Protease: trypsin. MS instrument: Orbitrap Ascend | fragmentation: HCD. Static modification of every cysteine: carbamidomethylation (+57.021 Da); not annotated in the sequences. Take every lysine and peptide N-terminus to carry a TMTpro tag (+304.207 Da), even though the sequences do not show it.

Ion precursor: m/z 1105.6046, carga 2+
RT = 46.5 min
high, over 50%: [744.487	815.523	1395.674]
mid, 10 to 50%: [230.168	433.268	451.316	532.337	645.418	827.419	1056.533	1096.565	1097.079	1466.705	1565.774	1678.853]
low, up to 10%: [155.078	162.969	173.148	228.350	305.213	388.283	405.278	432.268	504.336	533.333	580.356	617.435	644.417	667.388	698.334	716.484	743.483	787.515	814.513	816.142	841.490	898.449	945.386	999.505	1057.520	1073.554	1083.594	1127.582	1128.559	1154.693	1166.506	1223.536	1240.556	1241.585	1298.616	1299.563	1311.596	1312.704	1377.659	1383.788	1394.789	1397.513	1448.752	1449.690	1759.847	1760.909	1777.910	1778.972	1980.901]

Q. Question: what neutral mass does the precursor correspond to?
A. 2209.195 Da, calculated as (m/z − 1.00728) × 2.

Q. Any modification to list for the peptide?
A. No modification to report.

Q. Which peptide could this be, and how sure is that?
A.
- QVLVAPGNAGTACSEK 99%

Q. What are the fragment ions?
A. 155.078 internal-PG, 305.213 cleaved tag, 405.278 a1, 433.268 b1, 451.316 y1, 504.336 a2, 532.337 b2, 580.356 y2, 645.418 b3, 667.388 y3, 698.334 y11 2+, 744.487 b4, 815.523 b5, 827.419 y4, 898.449 y5, 999.505 y6, 1056.533 y7, 1097.079 precursor-NH3 2+, 1241.585 y9, 1298.616 y10, 1377.659 y11-H2O, 1383.788 b12, 1395.674 y11, 1449.690 y12-NH3, 1466.705 y12, 1565.774 y13, 1678.853 y14, 1760.909 y15-NH3, 1777.910 y15

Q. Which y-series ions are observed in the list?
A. y1, y2, y3, y4, y5, y6, y7, y9, y10, y11, y12, y13, y14 and y15.

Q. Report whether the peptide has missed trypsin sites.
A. None present.

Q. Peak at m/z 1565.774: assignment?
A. m/z 1565.774 is labelled y13, which refers to the last 13 residues (VAPGNAGTACSEK), charge 1+.

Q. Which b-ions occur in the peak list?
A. b1, b2, b3, b4, b5 and b12.